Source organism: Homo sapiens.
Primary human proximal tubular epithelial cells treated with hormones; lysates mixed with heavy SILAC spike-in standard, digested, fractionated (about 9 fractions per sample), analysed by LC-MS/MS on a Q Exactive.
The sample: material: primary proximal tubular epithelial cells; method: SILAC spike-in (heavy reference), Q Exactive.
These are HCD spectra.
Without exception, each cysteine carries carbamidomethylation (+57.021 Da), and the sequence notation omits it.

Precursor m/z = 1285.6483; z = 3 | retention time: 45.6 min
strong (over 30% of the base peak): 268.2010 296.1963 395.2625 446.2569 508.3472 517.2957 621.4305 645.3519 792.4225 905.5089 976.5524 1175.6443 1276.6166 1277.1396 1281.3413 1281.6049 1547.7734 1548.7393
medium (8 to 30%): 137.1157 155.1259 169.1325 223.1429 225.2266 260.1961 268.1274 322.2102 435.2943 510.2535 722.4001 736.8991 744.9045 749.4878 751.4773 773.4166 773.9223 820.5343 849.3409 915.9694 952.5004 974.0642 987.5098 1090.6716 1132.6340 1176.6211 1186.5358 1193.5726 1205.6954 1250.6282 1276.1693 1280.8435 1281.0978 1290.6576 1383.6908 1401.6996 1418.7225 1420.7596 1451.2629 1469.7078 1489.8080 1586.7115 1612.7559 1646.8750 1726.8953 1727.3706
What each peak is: 260.1961 = y2 +LK; 446.2569 = y4 +GE; 517.2957 = y5 +A; 645.3519 = y6 +Q; 792.4225 = y7 +F; 905.5089 = y8 +L; 976.5524 = y9 +A; 1175.6443 = y11 +AQ; 1290.6576 = y12 +D; 1418.7225 = y13 +Q; 1547.7734 = y14 +E; 1726.8953 = y32++; 1401.6996 = y13-NH3
Potential peptides:
- [+43.0058]-M[+15.9949]LVVLLQANRDPDAGIDEAQVEQDAQALFQAGELK: 0.90
Error: +1.9 ppm
Matched intensity: 29%
Backbone bonds with an ion: 12 of 34
Source protein: Annexin A5 (ANXA5, P08758)
Species: Homo sapiens
Neutral mass: 3853.923 Da
Residues the ladder does not order: M1-V3, V4-V21, A25-Q26, G32-E33, L34-K35